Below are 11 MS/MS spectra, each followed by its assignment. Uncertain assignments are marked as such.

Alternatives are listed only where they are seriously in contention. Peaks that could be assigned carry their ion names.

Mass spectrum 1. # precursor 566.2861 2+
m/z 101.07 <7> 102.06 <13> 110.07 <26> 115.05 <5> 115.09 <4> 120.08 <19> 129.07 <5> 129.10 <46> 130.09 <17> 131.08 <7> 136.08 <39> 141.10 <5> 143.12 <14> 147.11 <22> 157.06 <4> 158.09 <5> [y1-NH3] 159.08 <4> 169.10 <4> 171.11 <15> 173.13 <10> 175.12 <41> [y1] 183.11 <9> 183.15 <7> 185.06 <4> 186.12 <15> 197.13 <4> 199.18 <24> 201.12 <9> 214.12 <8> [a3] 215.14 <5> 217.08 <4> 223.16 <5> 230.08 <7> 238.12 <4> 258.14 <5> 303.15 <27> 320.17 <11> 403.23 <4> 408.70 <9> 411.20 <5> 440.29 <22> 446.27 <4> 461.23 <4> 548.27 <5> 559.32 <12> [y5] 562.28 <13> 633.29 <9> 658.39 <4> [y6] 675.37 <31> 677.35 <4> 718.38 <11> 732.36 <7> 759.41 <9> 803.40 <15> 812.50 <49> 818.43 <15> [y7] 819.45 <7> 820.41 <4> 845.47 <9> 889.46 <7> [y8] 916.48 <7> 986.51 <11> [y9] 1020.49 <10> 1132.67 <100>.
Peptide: GSPAC(cam)VSVPTR selected as M+1 - fairly high
Modifications: carbamidomethylation on C5
Calculated mass: 1129.5550 Da
Bond coverage: 6 of 10
Precursor neutral mass: 1130.558 Da (M+1 peak)

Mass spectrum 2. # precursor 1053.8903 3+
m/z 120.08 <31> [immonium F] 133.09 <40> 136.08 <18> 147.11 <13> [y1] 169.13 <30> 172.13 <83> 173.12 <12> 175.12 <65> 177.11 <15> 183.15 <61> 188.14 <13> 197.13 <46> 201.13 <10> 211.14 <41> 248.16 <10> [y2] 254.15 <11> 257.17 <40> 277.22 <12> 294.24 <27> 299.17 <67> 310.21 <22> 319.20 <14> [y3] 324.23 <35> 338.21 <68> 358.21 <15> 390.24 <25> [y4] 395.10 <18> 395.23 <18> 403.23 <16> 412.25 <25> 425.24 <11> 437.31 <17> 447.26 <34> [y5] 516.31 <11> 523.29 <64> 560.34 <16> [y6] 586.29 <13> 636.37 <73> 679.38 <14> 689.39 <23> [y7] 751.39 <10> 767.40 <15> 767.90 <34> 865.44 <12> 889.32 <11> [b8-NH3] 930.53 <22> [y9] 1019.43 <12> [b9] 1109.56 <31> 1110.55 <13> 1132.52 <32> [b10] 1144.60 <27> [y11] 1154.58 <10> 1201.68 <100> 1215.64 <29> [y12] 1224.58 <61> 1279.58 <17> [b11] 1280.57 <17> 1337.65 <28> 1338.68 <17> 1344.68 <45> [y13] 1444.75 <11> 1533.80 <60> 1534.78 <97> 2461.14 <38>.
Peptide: SM(ox)DEENALLLFPLLLVEADVQLELGAATK selected as M+1 - high
Modifications: oxidation on M2
Calculated mass: 3157.6468 Da
Bond coverage: 14 of 28
Precursor neutral mass: 3158.649 Da (M+1 peak)

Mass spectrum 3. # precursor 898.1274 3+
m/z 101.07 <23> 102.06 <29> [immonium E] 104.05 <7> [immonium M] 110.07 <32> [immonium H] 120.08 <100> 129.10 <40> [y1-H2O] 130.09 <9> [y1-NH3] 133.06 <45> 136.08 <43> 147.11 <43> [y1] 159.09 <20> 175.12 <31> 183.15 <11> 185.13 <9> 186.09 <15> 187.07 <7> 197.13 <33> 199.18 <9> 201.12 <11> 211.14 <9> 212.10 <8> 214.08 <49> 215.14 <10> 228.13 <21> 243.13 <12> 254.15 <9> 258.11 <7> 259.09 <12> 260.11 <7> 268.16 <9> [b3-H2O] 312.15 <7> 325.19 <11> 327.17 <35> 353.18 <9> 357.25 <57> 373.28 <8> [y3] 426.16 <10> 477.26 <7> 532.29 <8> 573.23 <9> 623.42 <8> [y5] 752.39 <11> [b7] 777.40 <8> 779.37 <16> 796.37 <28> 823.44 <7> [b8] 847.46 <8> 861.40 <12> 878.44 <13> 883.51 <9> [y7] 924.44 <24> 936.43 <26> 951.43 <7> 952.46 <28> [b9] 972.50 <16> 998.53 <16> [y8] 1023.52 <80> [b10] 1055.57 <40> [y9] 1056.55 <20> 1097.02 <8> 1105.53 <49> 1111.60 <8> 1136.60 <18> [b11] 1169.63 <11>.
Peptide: VSVVHETAEALEEELGDMELHLLK selected as M+1 - fairly high
Modifications: none
Calculated mass: 2690.3473 Da
Bond coverage: 11 of 23
Precursor neutral mass: 2691.360 Da (M+1 peak)

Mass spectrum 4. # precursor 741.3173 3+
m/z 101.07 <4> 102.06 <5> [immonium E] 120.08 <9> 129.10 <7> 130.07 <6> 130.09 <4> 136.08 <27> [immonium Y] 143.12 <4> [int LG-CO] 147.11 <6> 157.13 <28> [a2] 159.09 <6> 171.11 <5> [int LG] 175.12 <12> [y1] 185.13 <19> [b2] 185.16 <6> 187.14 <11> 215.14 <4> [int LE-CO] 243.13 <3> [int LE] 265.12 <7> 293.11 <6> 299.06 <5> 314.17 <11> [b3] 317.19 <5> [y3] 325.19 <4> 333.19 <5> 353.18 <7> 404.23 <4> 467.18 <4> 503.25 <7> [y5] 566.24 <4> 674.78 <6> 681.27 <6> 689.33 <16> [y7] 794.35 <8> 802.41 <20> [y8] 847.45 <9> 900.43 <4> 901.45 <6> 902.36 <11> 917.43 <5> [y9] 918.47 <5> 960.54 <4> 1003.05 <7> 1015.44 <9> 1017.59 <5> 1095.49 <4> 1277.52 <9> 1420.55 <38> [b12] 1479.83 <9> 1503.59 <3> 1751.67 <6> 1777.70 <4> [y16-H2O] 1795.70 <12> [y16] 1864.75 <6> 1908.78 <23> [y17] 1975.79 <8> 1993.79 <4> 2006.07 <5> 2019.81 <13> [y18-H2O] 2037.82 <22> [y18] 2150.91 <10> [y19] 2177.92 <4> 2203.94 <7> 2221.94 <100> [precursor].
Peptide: ALELYEC(cam)MTGVDLGEGEAAR and a calcium ion in place of two protons (+37.947 Da), position not fixed by the fragments - fairly high
Precursor neutral mass: 2220.930 Da

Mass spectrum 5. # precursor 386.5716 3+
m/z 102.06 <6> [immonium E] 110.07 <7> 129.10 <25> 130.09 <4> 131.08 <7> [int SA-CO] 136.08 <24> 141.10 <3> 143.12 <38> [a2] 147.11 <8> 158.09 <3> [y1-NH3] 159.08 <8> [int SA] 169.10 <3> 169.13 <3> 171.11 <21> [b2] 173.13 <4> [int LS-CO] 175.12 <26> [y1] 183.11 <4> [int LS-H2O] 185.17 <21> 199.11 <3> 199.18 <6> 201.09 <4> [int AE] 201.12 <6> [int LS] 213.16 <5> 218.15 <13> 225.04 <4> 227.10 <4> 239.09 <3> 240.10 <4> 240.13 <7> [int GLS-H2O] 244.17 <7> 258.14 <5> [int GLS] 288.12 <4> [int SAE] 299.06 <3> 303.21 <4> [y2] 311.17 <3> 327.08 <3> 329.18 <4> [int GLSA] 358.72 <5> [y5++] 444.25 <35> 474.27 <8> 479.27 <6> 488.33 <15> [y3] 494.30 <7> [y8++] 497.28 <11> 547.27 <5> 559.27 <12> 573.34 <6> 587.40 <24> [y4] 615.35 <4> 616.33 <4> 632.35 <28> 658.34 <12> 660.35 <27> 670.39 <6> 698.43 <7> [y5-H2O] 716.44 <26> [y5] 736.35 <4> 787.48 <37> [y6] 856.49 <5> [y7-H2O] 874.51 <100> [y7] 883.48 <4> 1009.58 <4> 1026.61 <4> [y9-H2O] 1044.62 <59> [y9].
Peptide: IGLSAEVK(cam)KR - medium
Precursor neutral mass: 1156.693 Da

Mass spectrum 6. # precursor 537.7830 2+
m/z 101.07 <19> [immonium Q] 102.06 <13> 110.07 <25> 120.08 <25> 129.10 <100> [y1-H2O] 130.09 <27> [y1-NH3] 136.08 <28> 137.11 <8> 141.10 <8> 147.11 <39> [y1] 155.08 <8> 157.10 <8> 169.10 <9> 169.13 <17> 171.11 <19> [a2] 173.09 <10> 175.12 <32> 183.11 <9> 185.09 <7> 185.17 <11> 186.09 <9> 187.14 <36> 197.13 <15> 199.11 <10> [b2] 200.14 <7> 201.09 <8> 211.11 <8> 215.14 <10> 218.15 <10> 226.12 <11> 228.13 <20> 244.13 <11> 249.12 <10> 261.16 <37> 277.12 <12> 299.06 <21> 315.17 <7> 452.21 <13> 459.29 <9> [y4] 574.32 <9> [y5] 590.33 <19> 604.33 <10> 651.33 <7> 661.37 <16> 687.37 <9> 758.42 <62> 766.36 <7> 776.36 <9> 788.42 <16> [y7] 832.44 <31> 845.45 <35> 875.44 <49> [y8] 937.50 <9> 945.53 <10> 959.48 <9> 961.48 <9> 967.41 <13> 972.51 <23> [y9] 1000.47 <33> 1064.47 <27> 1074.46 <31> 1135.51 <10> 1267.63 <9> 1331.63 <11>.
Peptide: TPSDVDALQK selected as M+1 - fairly high
Modifications: none
Calculated mass: 1072.5401 Da
Bond coverage: 6 of 9
Precursor neutral mass: 1073.551 Da (M+1 peak)

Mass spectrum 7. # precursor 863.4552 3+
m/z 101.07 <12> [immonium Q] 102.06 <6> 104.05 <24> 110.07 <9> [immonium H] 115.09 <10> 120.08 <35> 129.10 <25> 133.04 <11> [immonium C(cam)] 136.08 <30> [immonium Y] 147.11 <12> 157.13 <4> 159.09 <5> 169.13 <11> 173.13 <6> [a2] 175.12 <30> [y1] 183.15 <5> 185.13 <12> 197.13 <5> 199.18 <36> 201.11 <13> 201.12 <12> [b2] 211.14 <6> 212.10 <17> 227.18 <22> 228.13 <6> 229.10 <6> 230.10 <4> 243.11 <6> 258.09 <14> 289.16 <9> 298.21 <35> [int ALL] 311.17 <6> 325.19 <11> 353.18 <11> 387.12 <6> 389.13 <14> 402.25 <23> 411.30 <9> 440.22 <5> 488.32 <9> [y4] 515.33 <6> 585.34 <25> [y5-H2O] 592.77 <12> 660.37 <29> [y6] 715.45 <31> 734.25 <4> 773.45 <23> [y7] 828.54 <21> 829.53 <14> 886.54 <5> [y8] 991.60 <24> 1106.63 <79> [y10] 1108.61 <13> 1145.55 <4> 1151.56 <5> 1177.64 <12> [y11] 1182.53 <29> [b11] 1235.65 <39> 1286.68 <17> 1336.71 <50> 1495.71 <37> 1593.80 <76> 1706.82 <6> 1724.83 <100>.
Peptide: ISGTHQNC(cam)VNALLAGYLLGDVITR selected as M+3 - fairly high
Modifications: carbamidomethylation on C8
Calculated mass: 2584.3432 Da
Bond coverage: 9 of 23
Precursor neutral mass: 2587.344 Da (M+3 peak)

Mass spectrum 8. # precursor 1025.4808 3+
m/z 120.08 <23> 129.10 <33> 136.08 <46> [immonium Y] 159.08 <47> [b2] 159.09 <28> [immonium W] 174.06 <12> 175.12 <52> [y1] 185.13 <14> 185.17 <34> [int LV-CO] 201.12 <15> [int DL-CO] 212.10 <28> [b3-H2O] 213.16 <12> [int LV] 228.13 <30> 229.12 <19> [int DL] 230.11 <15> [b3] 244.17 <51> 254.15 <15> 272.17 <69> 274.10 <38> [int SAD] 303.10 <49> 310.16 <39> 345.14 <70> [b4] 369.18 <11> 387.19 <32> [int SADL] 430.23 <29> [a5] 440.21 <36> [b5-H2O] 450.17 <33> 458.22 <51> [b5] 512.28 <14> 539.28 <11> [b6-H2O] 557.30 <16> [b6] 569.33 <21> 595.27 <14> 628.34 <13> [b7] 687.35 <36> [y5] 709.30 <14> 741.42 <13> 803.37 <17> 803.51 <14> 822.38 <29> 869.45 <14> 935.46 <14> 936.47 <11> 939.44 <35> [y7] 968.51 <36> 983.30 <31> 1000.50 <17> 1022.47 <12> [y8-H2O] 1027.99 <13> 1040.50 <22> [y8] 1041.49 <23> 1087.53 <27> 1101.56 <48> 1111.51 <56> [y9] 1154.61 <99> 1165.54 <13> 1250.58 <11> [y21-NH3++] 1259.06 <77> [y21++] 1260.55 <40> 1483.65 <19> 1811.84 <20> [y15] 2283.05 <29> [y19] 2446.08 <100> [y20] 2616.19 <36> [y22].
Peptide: ASADLVAYNDLETLDNAWATHDQQQQR selected as M+1 - high
Modifications: none
Calculated mass: 3072.4173 Da
Bond coverage: 13 of 26
Precursor neutral mass: 3073.421 Da (M+1 peak)

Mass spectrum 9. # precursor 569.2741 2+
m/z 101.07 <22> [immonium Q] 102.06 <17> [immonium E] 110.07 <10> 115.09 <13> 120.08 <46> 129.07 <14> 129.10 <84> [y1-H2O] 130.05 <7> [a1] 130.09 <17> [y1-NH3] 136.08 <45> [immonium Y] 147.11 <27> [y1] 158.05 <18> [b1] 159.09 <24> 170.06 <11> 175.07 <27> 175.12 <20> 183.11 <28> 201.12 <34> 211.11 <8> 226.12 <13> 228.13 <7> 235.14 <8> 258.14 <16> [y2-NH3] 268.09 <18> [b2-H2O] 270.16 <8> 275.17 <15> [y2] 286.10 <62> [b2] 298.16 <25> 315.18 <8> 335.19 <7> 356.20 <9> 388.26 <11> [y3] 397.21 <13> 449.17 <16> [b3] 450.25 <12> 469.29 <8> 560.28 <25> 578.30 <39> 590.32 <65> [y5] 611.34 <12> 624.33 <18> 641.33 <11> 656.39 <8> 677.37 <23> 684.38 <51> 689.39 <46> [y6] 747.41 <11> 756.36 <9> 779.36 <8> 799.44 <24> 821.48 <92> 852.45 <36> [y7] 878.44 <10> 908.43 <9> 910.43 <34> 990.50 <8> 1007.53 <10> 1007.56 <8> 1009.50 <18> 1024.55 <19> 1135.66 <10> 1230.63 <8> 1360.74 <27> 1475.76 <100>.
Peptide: (fo)-EQYVSDIQK - fairly high
Modifications: formylation on the N-terminus
Calculated mass: 1136.5350 Da
Bond coverage: 7 of 8
Precursor neutral mass: 1136.534 Da

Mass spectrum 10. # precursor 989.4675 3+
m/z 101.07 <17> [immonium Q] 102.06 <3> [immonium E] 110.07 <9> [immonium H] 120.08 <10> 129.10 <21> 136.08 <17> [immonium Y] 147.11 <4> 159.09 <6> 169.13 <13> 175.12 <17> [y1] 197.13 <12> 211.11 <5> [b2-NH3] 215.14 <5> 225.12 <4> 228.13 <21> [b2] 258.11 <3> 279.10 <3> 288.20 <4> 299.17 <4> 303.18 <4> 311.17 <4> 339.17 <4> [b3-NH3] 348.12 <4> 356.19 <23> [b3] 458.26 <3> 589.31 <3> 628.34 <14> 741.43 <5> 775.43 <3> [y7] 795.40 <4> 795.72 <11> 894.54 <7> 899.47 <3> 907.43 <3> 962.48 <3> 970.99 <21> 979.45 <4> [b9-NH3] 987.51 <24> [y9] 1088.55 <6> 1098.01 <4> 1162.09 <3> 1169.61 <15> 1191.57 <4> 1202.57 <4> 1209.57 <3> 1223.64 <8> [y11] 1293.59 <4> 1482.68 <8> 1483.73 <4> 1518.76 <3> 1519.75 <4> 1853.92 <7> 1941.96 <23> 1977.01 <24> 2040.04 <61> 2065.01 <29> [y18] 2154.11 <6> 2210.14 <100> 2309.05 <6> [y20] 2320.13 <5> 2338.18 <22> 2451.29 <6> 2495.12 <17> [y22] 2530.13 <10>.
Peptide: LNQIDADEPDITDYHHVPDIASLSER selected as M+3 - fairly high; alternatively LNQ(deam)IDADEPDITDYHHVPDIASLSER selected as M+2 - very low
Deamidation and a 13C precursor both add about 1 Da.
Modifications: none
Calculated mass: 2962.3945 Da
Bond coverage: 9 of 25
Precursor neutral mass: 2965.381 Da (M+3 peak)

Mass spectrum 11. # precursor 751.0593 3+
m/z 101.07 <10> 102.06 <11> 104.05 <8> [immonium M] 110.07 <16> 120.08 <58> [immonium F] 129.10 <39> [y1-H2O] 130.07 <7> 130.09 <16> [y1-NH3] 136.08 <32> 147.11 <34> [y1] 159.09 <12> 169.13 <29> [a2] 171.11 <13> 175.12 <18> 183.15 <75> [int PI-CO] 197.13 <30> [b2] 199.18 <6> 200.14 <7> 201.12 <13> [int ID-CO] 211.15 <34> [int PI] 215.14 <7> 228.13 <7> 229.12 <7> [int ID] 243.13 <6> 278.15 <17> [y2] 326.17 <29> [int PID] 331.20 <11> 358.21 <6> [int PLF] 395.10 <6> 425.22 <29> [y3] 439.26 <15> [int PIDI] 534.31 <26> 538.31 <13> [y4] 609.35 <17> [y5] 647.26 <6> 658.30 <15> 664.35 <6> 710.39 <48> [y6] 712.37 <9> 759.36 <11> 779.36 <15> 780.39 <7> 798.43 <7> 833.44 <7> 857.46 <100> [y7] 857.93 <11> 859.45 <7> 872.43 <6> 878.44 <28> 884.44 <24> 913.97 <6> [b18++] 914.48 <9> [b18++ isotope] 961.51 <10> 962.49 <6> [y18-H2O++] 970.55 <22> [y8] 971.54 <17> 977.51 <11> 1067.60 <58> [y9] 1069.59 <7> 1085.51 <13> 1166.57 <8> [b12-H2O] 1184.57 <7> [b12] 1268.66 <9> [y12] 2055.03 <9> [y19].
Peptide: VPIDIKDSN(deam)GGSPLFTALFMK - fairly high
Modifications: deamidation on N9
Calculated mass: 2250.1606 Da
Bond coverage: 11 of 20
Precursor neutral mass: 2250.156 Da

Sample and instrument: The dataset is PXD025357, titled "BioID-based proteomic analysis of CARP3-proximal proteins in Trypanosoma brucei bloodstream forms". Species: Trypanosoma brucei. BioID streptavidin enrichment; short SDS-PAGE single band, reduction, alkylation, in-gel trypsin digest; nanoLC C18 108 min gradient on Q Exactive, positive mode, top-12 data-dependent HCD. Enzyme used for proteolysis: trypsin. Data acquired on Q Exactive. These are deconvoluted peaks, so an ion of higher charge, the precursor included, can appear at its 1+ m/z.